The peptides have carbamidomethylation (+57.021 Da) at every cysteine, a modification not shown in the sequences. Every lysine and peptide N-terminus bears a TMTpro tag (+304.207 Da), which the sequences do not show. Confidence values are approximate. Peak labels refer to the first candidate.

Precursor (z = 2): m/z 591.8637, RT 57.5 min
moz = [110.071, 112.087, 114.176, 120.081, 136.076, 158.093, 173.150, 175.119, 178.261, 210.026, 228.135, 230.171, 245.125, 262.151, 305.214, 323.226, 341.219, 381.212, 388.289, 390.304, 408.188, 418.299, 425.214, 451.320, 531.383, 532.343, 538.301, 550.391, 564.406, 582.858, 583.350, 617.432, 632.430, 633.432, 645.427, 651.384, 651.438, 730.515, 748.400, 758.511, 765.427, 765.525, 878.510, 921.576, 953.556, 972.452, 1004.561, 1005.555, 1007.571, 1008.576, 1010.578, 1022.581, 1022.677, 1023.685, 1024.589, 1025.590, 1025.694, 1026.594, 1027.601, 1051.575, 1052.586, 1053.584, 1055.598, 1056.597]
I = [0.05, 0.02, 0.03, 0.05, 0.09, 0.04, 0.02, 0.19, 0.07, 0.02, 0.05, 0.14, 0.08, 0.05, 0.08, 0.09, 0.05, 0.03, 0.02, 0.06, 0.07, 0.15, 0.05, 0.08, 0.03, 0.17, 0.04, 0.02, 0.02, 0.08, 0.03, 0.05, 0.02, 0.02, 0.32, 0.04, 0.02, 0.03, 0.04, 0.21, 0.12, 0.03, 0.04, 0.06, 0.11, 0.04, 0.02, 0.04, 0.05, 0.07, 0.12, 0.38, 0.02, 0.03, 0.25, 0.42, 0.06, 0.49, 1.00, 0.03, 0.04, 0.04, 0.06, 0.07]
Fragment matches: 112.09 (R-NH3 immonium) | 136.08 (Y immonium) | 158.09 (y1-NH3) | 175.12 (y1) | 245.13 (y2-NH3) | 262.15 (y2) | 305.21 (intact tag) | 341.22 (internal NLI) | 390.30 (a1) | 408.19 (y3-NH3) | 418.30 (b1) | 425.21 (y3) | 532.34 (b2) | 538.30 (y4) | 582.86 (parent-H2O^2) | 583.35 (parent-NH3^2) | 617.43 (a3) | 645.43 (b3) | 651.38 (y5) | 730.52 (a4) | 748.40 (y6-NH3) | 758.51 (b4) | 765.43 (y6) | 921.58 (b5)
Potential peptides:
  INLIYSR (0.99)
Elemental formula: C48[13C]7H92N12[15N]2O14
Calculated mass: 1181.7093 Da
Error: +3.0 ppm
Intensity explained: 34%
Source protein: Delta(3,5)-Delta(2,4)-dienoyl-CoA isomerase, mitochondrial (Ech1, O35459)
Measured neutral mass: 1181.713 Da

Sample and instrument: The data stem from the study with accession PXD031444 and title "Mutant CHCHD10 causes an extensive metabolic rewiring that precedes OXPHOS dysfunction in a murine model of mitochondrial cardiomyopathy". Sample species: Mus musculus. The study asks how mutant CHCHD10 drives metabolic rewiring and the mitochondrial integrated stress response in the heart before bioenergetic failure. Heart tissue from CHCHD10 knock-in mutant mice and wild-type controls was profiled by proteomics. Experimental condition: material: heart. Proteolysis: trypsin. Measured on Orbitrap Fusion Lumos (HCD).